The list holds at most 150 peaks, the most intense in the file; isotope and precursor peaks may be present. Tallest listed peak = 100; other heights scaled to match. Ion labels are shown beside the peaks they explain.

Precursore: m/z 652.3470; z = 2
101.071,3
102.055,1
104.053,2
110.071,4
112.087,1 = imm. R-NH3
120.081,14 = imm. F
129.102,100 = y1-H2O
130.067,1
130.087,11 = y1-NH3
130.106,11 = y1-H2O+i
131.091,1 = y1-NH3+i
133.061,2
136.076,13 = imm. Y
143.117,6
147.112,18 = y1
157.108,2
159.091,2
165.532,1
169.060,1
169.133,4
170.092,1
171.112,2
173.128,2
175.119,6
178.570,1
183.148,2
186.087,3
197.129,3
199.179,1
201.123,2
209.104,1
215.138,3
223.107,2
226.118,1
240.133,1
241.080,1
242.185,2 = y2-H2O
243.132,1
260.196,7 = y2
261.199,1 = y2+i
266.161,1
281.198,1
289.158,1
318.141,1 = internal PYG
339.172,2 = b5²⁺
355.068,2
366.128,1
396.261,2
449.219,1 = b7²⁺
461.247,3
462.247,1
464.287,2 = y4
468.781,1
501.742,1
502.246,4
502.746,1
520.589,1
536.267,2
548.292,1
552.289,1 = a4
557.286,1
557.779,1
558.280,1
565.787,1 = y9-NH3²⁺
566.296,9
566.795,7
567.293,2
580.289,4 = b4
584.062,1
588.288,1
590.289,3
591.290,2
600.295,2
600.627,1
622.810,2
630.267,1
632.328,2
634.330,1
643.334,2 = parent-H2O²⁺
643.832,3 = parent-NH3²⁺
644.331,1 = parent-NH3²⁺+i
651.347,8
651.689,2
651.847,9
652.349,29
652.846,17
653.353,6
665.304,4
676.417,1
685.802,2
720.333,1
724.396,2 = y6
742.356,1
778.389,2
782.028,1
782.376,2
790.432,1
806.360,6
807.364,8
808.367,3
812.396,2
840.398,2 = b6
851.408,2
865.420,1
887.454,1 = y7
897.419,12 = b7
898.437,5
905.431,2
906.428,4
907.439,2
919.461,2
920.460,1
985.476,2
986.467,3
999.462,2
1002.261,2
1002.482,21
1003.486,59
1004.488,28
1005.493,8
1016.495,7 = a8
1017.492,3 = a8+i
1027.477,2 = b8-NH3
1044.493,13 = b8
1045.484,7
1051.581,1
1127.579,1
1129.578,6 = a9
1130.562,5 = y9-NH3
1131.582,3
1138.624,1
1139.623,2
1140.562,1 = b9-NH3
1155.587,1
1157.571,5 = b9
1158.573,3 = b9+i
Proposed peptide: RPYYPYGFLK (0.99)
Formula: C66H90N14O14
Monoisotopic mass: 1302.6761 Da
Precursor mass error: +2.6 ppm
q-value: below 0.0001
Organism: Bacillus atrophaeus
Neutral mass: 1302.679 Da
Stretches of unproven order: R1-Y3

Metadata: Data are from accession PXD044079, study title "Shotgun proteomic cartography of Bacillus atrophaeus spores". The sample under study is from Bacillus atrophaeus ATCC 9372. Recorded for this sample: strain: ATCC 9372; material: spores; extract: SDS-PAGE single band, trypsin digest. The proteins had been digested by trypsin. Acquisition was done on Q Exactive HF.